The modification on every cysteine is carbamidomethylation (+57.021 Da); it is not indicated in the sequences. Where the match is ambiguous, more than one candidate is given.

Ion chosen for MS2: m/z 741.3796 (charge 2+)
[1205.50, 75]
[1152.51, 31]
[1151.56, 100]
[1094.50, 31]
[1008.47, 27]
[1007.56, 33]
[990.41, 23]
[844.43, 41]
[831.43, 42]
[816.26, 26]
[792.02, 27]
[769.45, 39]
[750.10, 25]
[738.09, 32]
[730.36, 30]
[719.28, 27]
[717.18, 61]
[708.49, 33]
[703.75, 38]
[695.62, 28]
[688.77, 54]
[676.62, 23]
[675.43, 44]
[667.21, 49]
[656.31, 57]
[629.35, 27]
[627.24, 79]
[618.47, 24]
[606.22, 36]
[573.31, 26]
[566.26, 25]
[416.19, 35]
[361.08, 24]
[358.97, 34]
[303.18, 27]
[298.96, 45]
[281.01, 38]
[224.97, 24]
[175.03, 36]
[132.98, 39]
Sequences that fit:
1. GLCGSYNTNVIKR [almost certain, 99%]
Mods: only the fixed ones; Chemical formula: C62H104N20O20S; Calculated mass: 1480.7456 Da; Error: -0.7 ppm; Intensity explained: 33%; From protein: ATP synthase gamma chain (atpG, Q112Z7); Residues: 88-100; Taxon: Trichodesmium erythraeum; Precursor neutral mass: 1480.745 Da
Assignments: 175.03 = y1 | 303.18 = y2 | 416.19 = y3 | 629.35 = y5 | 656.31 = y11^2 | 730.36 = y6 | 844.43 = y7 | 990.41 = y8-NH3 | 1007.56 = y8 | 1008.47 = y8 13C | 1094.50 = y9 | 1151.56 = y10 | 1152.51 = y10 13C

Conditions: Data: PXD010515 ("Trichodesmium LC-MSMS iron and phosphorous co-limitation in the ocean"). Organism of origin: Trichodesmium erythraeum IMS101. Sample details: strain: IMS101. Protease used: trypsin. Source instrument: Orbitrap Fusion. Fragments were measured at unit resolution, so match them within 0.5 m/z.